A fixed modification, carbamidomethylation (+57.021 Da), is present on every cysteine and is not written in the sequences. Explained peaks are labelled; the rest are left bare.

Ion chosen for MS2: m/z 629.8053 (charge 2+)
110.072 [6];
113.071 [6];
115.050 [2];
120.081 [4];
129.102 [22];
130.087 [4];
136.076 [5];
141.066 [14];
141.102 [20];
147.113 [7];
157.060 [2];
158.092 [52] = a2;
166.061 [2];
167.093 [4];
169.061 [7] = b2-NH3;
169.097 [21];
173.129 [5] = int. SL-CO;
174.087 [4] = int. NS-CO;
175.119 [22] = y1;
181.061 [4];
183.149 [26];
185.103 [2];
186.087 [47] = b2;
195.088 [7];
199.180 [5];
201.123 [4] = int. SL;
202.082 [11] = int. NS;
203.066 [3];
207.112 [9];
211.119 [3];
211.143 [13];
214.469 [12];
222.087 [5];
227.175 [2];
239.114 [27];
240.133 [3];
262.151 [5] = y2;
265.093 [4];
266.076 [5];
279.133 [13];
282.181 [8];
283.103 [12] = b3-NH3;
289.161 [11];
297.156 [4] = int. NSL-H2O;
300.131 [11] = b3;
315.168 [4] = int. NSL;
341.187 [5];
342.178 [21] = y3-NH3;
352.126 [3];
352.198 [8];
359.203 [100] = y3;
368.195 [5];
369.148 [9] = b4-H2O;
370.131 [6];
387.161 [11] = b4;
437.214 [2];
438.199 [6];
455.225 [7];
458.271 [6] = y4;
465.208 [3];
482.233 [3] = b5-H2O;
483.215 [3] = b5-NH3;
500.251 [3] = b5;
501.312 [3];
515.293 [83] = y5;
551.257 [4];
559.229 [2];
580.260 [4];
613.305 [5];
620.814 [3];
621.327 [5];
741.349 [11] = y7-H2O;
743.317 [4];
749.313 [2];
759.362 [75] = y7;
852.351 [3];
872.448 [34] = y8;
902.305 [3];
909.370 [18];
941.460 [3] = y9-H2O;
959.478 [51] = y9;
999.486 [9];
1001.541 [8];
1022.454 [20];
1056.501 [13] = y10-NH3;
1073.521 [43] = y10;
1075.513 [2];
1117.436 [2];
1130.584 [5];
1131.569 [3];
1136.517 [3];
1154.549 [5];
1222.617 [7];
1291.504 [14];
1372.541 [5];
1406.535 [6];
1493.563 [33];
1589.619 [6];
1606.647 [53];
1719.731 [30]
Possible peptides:
- NANSLEDGVPSR, 0.99
Modified residues: none
Precursor error: +0.9 ppm
Intensity explained: 53%
Cleavages seen: 9 of 11
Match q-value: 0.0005
Taxon: Mus musculus
Precursor neutral mass: 1257.596 Da
Residues the ladder does not order: N1-A2, E6-D7

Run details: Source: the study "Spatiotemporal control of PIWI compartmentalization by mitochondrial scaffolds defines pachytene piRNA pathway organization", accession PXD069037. This sample is of Mus musculus origin. Conditions of this sample: material: testis; genotype: wild type; time: adult; extract: immunoprecipitate. Protease used: trypsin. Instrument | Q Exactive. Peaks come from MaxQuant's processed lists, in which most multiply charged fragments are given as 1+.